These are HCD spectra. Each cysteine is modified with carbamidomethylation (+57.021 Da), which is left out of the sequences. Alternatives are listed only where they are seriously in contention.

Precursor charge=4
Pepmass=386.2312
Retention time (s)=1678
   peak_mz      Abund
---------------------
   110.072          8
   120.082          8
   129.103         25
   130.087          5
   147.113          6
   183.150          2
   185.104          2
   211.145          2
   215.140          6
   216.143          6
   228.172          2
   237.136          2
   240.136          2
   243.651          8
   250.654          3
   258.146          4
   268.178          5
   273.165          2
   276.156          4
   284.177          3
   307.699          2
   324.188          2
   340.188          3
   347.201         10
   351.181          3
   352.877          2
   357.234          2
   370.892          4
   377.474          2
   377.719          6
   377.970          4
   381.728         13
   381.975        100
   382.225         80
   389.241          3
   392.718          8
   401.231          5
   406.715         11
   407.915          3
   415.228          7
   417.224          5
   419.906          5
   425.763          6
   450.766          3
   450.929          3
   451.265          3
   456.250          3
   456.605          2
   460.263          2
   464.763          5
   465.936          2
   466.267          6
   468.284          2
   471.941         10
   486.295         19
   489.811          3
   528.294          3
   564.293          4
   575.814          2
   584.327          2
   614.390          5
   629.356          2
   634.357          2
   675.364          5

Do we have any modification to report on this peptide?
No, there is none to report.

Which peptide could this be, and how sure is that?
{"KRPYFHVKPLEK": "firm, 99%"}

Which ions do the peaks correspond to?
y1 = 147.113; y2 = 276.156; y3 = 389.241; y4 = 486.295; y4²⁺ = 243.651; y5 = 614.390; y5²⁺ = 307.699; y6²⁺ = 357.234; y7²⁺ = 425.763; y7³⁺ = 284.177; y10²⁺ = 629.356; y10³⁺ = 419.906; y11³⁺ = 471.941; b4²⁺ = 273.165; b6²⁺ = 415.228; b7²⁺ = 464.763; b8³⁺ = 352.877; b11³⁺ = 465.936; y1-H2O = 129.103; y1-NH3 = 130.087; y2-H2O = 258.146; y4-H2O = 468.284; b2-NH3 = 268.178; b4-NH3 = 528.294; b5-NH3 = 675.364; b6-NH3²⁺ = 406.715; b7-NH3²⁺ = 456.250; parent-H2O⁴⁺ = 381.728; parent-NH3⁴⁺ = 381.975; int. PL-CO = 183.150; int. PL = 211.145; int. VK = 228.172; int. HV = 237.136; int. PLE = 340.188; int. RPY = 417.224; int. RPYF = 564.293; imm(H) = 110.072; imm(F) = 120.082; parent-NH3⁴⁺ isotope = 382.225

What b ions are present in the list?
b4, b6, b7, b8 and b11.

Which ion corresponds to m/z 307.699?
mz=307.699; ion=y5²⁺; description=the last 5 residues (KPLEK), charge 2+

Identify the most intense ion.
That peak, m/z 381.975, is parent-NH3⁴⁺: the whole peptide after loss of ammonia.